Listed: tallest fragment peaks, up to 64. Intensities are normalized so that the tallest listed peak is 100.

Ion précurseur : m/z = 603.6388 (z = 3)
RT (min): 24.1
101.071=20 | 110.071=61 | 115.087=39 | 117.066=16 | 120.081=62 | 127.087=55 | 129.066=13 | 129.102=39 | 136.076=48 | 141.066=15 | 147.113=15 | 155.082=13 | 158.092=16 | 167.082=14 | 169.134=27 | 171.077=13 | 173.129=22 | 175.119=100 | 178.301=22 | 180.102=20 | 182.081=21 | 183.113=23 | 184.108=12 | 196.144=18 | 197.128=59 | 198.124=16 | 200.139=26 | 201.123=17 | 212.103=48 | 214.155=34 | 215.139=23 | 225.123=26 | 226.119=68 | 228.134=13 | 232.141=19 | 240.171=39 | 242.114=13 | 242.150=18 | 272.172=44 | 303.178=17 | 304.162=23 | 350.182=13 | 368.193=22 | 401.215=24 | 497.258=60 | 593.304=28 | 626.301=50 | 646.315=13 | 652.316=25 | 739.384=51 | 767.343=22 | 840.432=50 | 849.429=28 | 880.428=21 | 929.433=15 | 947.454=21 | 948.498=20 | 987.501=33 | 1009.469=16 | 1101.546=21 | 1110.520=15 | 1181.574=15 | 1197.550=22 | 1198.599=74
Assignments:
mz,ion
101.071,a1
110.071,imm H
120.081,imm F
158.092,y1-NH3
175.119,y1
184.108,internal PN-CO
197.128,internal TL-H2O
198.124,internal PQ-CO
212.103,internal PN
214.155,a2
215.139,internal TL
225.123,b2-NH3
226.119,internal PQ
242.114,internal GSP
242.150,b2
303.178,y2
368.193,b4-H2O
497.258,y4
593.304,b6-H2O
626.301,y5
739.384,y6
840.432,y7
987.501,y8
1101.546,y9
1181.574,y10-NH3
1198.599,y10
Likeliest peptide: QLGSPQPNFTLEGHQR, 99%
PTMs: none | Calculated monoisotopic mass: 1807.8965 Da | Matched intensity: 53% | Bonds covered: 10 of 15 | Source protein: Coatomer subunit beta' (O3P69_006311, A0AAW0U2U8) | Protein positions: 171-186 | Taxon: Scylla paramamosain | Specificity: one end was not made by the enzyme

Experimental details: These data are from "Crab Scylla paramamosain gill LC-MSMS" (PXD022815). The sample was sourced from Scylla paramamosain. Label-free proteomics of mud crab gills to study responses to low (5 ppt) and high (33 ppt) salinity compared with 25 ppt control, after 6 hours and 10 days of exposure. Three individuals per group were sampled. The sample was digested using trypsin. Spectra from Orbitrap Fusion Lumos, fragmentation method HCD.